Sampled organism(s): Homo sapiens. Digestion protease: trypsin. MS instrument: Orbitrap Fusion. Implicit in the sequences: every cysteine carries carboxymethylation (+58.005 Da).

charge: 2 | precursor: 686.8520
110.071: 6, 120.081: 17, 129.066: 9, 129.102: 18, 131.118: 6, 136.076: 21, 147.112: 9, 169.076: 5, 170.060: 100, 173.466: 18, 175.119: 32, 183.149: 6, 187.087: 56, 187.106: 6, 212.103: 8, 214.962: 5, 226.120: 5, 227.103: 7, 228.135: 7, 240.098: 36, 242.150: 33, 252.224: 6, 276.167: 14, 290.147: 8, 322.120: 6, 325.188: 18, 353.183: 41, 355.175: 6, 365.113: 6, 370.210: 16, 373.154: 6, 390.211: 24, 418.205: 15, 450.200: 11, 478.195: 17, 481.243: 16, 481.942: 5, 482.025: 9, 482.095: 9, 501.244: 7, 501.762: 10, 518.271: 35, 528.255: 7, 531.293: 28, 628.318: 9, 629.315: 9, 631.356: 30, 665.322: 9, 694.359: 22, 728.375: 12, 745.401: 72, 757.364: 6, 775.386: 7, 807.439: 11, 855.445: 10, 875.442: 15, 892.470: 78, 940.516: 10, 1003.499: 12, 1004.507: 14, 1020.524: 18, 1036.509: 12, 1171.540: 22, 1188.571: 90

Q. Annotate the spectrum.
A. 175.119 [y1], 276.167 [y2], 390.211 [y3], 518.271 [y4], 631.356 [y5], 745.401 [y6], 892.470 [y7], 1020.524 [y8], 240.098 [b2], 353.183 [b3], 481.243 [b4], 628.318 [b5], 855.445 [b7], 501.244 [y4-17], 728.375 [y6-17], 875.442 [y7-17], 1003.499 [y8-17], 501.762 [y8-18^2+], 212.103 [a2], 325.188 [a3], 228.135 [internal NL], 242.150 [internal QL], 370.210 [internal QLQ], 120.081 [imm. F], 1004.507 [y8-17 isotope]

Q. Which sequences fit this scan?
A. [-17.0265]-QQLQFNLQNTR (prob. 0.99)

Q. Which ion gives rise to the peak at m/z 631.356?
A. What appears at m/z 631.356 is y5, namely the last 5 residues (LQNTR), charge 1+.